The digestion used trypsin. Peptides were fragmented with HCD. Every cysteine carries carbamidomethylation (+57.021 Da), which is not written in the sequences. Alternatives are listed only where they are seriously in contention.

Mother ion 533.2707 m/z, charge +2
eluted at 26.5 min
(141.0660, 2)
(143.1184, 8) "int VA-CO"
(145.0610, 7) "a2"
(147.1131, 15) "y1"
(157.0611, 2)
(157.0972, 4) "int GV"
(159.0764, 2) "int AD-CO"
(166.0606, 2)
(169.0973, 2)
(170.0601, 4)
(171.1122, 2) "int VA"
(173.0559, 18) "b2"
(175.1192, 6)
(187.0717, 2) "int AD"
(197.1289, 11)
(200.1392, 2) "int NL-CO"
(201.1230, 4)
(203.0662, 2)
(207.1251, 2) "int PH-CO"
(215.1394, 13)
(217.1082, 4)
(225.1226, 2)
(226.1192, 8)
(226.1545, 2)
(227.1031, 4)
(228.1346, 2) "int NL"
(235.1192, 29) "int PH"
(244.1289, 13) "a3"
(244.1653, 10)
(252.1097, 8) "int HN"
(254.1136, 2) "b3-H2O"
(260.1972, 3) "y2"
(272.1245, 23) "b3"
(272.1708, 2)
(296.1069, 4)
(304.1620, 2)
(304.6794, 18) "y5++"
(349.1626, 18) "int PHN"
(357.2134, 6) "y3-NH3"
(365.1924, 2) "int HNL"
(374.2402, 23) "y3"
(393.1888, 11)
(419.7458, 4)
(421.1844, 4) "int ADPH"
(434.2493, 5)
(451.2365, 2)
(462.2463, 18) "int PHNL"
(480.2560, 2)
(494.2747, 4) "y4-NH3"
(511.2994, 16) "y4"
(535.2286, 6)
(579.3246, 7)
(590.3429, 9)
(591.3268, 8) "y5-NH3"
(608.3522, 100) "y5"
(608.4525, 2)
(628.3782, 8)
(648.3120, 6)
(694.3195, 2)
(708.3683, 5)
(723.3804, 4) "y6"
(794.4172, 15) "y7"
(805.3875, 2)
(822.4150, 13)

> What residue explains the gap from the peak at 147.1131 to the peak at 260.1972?
Peak-to-peak difference 113.0841; matches leucine or isoleucine (L/I), residue mass 113.0841.

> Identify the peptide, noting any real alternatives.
{"DGVADPHNLK": "almost certain, 99%"}

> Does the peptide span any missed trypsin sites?
None present.

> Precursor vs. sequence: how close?
Against the calculated m/z of 533.2698, the error is +1.7 ppm.

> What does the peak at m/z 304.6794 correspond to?
That peak, m/z 304.6794, is y5++: the last 5 residues (PHNLK), charge 2+.

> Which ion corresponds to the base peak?
The ion y5 accounts for m/z 608.3522: the last 5 residues (PHNLK), charge 1+.